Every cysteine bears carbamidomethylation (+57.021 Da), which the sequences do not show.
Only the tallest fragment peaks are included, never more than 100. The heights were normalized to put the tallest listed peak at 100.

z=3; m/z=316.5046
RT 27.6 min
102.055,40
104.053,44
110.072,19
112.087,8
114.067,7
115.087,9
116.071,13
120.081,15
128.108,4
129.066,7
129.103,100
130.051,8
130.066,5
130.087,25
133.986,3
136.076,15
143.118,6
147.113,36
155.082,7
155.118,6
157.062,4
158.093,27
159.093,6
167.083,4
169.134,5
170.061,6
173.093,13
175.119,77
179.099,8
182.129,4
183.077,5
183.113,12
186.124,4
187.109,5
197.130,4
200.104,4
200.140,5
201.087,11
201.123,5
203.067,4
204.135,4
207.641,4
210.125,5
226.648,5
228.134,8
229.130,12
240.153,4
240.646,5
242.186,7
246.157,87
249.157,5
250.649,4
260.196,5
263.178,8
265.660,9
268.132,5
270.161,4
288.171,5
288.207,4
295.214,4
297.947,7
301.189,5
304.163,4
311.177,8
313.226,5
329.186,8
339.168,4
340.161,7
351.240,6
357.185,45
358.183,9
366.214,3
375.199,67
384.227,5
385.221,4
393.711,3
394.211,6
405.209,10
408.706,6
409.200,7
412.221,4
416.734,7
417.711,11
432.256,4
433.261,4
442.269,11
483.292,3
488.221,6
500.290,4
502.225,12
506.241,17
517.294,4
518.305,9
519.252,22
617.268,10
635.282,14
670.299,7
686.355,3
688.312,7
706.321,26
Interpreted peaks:
- 175.119: y1 +R
- 246.157: y2 +A
- 375.199: y3 +E
- 506.241: y4 +M
- 635.282: y5 +E
- 706.321: y6 +A
- 417.711: y7++ +K
- 242.186: b2 +LK
- 313.226: b3 +A
- 442.269: b4 +E
- 158.093: y1-NH3
- 229.130: y2-NH3
- 357.185: y3-H2O
- 179.099: y3-H2O++
- 617.268: y5-H2O
- 688.312: y6-H2O
- 408.706: y7-H2O++
- 409.200: y7-NH3++
- 295.214: b3-H2O
- 173.093: internal AE-CO
- 183.077: internal AE-H2O
- 200.140: internal KA
- 201.087: internal AE
- 329.186: internal KAE
- 102.055: immonium E
- 104.053: immonium M
- 112.087: immonium R-NH3
Candidate: LKAEMEAR
How sure: 99%
Mods: none
Chemical formula: C39H70N12O13S
Precursor error: +1.4 ppm
Matched intensity: 49%
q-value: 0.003
Precursor neutral mass: 946.492 Da
Stretches of unproven order: none

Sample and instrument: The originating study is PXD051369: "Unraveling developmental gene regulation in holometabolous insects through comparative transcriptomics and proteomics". Material from Bombyx mori was analysed. Experimental condition: material: whole animal; time: pupa, day 3 post-pupation; stage: pupa. Digested with trypsin. Instrument: Orbitrap Exploris 480, HCD.